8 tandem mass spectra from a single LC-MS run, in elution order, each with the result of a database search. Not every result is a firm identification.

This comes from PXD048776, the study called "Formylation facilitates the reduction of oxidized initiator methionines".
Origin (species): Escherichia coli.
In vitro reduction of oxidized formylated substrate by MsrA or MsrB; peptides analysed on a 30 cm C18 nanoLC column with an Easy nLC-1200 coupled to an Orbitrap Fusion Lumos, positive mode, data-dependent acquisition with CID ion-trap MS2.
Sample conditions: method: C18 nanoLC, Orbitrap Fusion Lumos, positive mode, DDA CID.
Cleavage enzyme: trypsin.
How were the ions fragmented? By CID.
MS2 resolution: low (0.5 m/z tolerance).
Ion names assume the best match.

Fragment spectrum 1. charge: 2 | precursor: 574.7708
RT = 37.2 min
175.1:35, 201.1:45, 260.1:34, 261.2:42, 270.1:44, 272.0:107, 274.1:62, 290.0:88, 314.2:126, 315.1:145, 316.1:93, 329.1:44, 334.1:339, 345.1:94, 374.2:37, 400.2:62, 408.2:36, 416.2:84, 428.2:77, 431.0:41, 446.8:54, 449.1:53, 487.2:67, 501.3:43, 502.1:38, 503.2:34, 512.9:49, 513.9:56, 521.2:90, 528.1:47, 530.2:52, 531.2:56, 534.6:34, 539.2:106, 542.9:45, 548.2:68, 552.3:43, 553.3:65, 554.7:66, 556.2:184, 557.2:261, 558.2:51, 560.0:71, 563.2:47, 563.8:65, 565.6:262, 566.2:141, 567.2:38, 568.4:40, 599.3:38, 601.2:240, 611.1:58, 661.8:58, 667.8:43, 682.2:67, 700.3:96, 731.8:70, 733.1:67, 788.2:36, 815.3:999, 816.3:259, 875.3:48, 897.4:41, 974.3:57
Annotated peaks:
- 175.1: y1 +R
- 274.1: y2 +V
- 345.1: y3 +A
- 416.2: y4 +A
- 487.2: y5 +A
- 601.2: y6 +N
- 700.3: y7 +V
- 815.3: y8 +D
- 334.1: b2 +DW(diox)
- 449.1: b3 +D
- 548.2: b4 +V
- 733.1: b6 +NA
- 875.3: b8 +AA
- 974.3: b9 +V
- 431.0: b3-H2O
- 565.6: precursor-H2O^2
- 816.3: y8+i
Proposed peptides:
- DW(diox)DVNAAAVR (confidence 80%)
- anything else (confidence 20%)

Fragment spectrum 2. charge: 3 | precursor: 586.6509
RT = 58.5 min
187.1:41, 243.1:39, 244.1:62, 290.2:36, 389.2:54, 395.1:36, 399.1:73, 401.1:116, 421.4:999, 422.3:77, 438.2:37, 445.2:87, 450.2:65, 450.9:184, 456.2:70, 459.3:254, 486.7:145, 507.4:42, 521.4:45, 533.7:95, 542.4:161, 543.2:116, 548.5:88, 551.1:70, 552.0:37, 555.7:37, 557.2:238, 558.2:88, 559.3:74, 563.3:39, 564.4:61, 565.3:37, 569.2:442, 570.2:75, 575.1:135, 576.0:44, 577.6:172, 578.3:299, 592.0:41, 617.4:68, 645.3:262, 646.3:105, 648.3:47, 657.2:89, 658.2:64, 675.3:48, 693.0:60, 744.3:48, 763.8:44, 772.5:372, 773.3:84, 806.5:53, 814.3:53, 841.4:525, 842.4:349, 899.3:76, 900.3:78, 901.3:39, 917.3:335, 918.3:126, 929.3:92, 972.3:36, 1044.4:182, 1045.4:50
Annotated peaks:
- 445.2: y4
- 645.3: y6 +SL
- 744.3: y7 +V
- 841.4: y8 +P
- 421.4: y8^2
- 542.4: y11^2 +GGQ
- 578.3: y12^2 +A
- 772.5: y16^2
- 675.3: b7
- 395.1: b9^2 +GG
- 917.3: b10 +Q
- 459.3: b10^2
- 557.2: b12^2 +PV
- 806.5: b17^2
- 243.1: y2-NH3
- 899.3: b10-H2O
- 187.1: a2
- 533.7: y11-NH3^2 or y11-H2O^2
- 657.2: b14^2 or b7-H2O
- 646.3: y6+i
- 842.4: y8+i
- 918.3: b10+i
Proposed peptides:
- TITSNSAGGQPVSLANLK (confidence 90%)

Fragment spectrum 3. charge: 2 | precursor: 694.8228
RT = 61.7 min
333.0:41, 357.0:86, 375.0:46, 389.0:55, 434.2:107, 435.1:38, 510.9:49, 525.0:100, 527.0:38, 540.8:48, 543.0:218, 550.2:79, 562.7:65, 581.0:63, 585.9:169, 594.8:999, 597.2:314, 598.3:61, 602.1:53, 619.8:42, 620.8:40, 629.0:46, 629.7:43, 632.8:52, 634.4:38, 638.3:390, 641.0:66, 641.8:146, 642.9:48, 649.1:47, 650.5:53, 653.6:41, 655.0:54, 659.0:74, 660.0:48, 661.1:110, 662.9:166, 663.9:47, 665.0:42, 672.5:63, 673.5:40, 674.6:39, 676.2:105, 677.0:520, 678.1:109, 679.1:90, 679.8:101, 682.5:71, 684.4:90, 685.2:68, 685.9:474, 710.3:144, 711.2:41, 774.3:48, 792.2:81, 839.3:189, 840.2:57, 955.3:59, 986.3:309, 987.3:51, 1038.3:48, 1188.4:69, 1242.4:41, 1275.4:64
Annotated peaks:
- 333.0: y3 +GEK
- 434.2: y4 +T
- 597.2: y5 +Y
- 710.3: y6 +I
- 839.3: y7 +E
- 986.3: y8 +M(ox)
- 1188.4: y9 +W(ox)
- 594.8: y9^2
- 1275.4: y10 +S
- 638.3: y10^2
- 550.2: b4
- 792.2: b6 +EI
- 955.3: b7 +Y
- 1242.4: b10 +TGE
- 585.9: y9-H2O^2
- 661.1: b5-H2O
- 774.3: b6-H2O
- 1038.3: b8-H2O
- 685.9: precursor-H2O^2
- 435.1: y4+i
- 598.3: y5+i
- 711.2: y6+i
- 840.2: y7+i
- 987.3: y8+i
Proposed peptides:
- ISW(ox)M(ox)EIYTGEK (confidence 90%)

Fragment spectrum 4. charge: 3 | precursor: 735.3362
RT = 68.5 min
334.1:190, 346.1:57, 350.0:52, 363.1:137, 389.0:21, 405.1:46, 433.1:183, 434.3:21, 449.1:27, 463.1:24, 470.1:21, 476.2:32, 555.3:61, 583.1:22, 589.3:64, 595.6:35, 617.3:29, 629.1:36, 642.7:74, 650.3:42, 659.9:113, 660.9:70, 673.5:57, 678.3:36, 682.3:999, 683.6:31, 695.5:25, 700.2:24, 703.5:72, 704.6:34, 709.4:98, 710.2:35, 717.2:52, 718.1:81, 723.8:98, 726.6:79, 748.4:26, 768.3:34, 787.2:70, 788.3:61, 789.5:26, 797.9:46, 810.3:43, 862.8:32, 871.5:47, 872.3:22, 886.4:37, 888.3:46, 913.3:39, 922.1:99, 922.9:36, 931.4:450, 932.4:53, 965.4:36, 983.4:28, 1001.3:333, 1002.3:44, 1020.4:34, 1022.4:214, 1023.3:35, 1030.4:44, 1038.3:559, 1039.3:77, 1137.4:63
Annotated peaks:
- 787.2: y7
- 886.4: y8 +V
- 748.4: y13^2
- 797.9: y14^2 +V
- 871.5: y15^2 +F
- 922.1: y16^2 +T
- 463.1: b4
- 659.9: b11^2
- 334.1: a3
- 709.4: b6 or b12^2
Proposed peptides:
- (+26)-DGYTFVSHQQEVGTGYFDK (confidence 85%)
- anything else (confidence 15%)

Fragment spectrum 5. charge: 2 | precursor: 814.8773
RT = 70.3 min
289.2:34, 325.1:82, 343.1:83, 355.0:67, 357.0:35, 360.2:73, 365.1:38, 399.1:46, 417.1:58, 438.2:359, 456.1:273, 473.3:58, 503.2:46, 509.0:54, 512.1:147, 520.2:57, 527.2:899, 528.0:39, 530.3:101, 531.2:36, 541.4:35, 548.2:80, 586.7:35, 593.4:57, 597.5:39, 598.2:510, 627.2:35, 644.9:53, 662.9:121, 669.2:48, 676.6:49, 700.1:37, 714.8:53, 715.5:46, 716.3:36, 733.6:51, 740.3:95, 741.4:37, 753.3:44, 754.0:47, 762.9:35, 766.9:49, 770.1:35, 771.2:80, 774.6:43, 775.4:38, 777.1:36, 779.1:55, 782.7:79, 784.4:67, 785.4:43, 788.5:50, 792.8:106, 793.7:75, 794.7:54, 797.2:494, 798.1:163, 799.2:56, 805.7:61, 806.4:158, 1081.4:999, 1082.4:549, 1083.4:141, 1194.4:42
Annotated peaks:
- 1081.4: y10
- 1194.4: y11 +L
- 598.2: y11^2
- 548.2: b5
- 417.1: b4-H2O
- 530.3: b5-H2O
- 627.2: b6-H2O
- 520.2: a5
- 531.2: b5-H2O+i
- 1082.4: y10+i
Proposed peptides:
- LSFSLPADM(diox)TDQSGK (confidence 40%)
- anything else (confidence 60%)

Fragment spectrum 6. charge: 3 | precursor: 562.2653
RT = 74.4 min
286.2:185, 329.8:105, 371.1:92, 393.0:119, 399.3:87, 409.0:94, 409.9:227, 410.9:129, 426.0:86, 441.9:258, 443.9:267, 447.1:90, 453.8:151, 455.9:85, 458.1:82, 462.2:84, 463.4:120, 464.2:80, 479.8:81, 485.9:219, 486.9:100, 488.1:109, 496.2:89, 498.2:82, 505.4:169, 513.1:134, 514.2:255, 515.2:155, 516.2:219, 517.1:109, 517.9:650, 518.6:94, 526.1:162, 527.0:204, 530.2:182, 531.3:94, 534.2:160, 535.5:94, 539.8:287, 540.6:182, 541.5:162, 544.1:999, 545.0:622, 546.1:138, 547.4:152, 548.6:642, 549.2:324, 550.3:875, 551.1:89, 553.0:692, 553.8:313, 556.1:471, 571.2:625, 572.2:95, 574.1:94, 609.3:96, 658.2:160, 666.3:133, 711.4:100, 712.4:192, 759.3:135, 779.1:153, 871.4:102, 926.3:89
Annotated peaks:
- 571.2: y5
- 658.2: y6 +S
- 759.3: y7 +T
- 453.8: y8^2 +F
- 553.8: y10^2 +SL
- 666.3: b6
- 926.3: b8 +LF
- 514.2: b9^2 +T
- 572.2: y5+i
Proposed peptides:
- N(deam)GYQDSLFTSPEVAR (confidence 90%)

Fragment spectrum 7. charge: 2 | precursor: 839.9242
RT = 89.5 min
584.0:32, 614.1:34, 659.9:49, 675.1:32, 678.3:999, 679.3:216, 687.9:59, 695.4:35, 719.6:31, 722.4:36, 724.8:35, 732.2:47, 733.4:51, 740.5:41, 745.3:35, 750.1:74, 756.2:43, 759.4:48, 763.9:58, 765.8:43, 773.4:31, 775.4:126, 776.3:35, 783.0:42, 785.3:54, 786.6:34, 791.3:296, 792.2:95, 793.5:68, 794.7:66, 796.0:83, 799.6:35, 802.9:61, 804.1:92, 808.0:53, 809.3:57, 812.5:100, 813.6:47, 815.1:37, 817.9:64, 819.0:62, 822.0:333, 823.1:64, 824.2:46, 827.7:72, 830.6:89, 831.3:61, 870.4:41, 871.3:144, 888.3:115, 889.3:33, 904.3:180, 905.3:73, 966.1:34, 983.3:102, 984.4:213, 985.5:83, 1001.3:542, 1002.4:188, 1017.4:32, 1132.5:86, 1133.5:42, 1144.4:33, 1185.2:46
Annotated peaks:
- 678.3: y5
- 791.3: y6 +I
- 904.3: y7 +L
- 1017.4: y8 +I
- 1132.5: y9 +D
- 775.4: b7
- 888.3: b8 +L
- 1001.3: b9 +I
- 870.4: b8-H2O
- 871.3: b8-NH3
- 983.3: b9-H2O
- 984.4: b9-NH3
- 830.6: precursor-H2O^2
- 679.3: y5+i
- 776.3: b7+i
- 792.2: y6+i
- 889.3: b8+i
- 905.3: y7+i
- 985.5: b9-NH3+i
- 1002.4: b9+i
- 1133.5: y9+i
Proposed peptides:
- FNDAVDILIPDYQR (confidence 85%)
- anything else (confidence 15%)

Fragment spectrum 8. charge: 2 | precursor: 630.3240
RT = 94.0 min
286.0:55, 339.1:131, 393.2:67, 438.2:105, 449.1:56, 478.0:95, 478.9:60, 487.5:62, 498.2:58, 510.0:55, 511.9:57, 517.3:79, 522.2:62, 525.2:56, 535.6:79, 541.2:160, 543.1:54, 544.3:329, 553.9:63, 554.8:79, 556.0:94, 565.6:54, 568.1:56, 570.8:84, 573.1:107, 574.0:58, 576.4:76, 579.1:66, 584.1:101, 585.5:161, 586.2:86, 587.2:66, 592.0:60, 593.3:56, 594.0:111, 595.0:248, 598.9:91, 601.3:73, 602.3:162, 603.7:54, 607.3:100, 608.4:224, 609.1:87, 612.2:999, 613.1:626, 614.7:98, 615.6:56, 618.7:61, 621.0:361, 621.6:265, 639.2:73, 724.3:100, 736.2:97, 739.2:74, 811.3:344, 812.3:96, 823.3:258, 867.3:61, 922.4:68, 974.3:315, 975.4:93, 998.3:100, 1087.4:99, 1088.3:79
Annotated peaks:
- 393.2: y3 +FAR
- 724.3: y5 +W(diox)L
- 811.3: y6 +S
- 974.3: y7 +Y
- 1087.4: y8 +L
- 544.3: y8^2
- 286.0: b3 +TAL
- 449.1: b4 +Y
- 867.3: b7 +SW(diox)L
- 736.2: b6-H2O
- 621.0: precursor-H2O^2
- 812.3: y6+i
- 975.4: y7+i
- 1088.3: y8+i
Proposed peptides:
- TALYSW(diox)LFAR (confidence 90%)